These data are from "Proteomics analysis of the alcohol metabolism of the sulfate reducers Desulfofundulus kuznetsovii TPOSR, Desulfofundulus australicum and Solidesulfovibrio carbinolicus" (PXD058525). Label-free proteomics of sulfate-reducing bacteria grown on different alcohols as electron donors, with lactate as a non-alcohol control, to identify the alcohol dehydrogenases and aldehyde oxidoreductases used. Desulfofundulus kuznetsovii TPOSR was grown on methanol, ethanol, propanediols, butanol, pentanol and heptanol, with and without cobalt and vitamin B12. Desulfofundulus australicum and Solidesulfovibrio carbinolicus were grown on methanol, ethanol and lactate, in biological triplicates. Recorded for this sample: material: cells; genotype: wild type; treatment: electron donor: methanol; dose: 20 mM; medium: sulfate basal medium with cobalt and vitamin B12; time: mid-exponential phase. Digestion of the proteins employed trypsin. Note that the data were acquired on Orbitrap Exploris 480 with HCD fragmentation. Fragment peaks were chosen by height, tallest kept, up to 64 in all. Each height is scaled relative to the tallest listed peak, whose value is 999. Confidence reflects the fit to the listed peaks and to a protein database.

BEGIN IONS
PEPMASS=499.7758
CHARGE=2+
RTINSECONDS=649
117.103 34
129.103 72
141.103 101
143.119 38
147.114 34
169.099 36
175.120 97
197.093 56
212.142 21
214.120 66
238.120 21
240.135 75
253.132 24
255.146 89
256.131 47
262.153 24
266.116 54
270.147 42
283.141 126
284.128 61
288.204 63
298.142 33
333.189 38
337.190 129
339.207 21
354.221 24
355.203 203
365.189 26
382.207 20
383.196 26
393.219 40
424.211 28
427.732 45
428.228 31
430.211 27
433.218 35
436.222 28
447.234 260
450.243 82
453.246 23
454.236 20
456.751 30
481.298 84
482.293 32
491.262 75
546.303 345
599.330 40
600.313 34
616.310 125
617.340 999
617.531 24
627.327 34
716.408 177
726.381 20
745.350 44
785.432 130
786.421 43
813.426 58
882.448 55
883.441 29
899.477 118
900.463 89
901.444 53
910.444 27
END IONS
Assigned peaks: y1 +R = 175.120, y2 +S = 262.153, y3 +A = 333.189, y4 +N = 447.234, y5 +V = 546.303, y6 +A = 617.340, y7 +V = 716.408, y8 +S[-18.0106] = 785.432, y8 2+ = 393.219, y9 +N = 899.477, y9 2+ = 450.243, b2 +VN = 214.120, b3 +S[-18.0106] = 283.141, b4 +V = 382.207, b5 +A = 453.246, y4-NH3 = 430.211, y6-H2O = 599.330, y6-NH3 = 600.313, y9-NH3 = 882.448, b2-NH3 = 197.093, b3-NH3 = 266.116, b4-NH3 = 365.189, b5-NH3 = 436.222, a3 = 255.146, precursor-NH3 2+ = 491.262, internal S[-18.0106]V-CO = 141.103, internal S[-18.0106]V = 169.099, internal S[-18.0106]VA = 240.135, internal S[-18.0106]VAV = 339.207
Candidate: VNS[-18.0106]VAVNASR [good]
Modifications: dehydration on S3
Explained intensity: 65%
Cleavages seen: 9 of 9
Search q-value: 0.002
Neutral mass: 997.537 Da
Order taken from the database: none